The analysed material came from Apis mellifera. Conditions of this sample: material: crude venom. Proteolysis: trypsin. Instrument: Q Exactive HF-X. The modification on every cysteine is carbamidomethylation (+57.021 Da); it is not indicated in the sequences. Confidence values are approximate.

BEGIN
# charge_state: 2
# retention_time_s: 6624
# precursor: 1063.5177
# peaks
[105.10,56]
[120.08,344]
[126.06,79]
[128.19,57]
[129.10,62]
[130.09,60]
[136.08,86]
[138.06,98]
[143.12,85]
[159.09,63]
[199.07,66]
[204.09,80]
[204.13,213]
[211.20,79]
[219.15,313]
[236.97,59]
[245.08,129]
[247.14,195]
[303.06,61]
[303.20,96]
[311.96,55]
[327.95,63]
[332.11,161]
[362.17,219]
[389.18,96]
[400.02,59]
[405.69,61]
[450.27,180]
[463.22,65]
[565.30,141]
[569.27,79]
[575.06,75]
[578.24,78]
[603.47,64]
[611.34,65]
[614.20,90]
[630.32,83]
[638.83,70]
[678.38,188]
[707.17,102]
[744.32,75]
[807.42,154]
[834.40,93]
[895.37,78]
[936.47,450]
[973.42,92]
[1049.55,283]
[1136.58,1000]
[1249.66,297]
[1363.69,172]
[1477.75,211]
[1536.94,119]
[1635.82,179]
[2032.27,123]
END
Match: not identified
Neutral mass: 2125.021 Da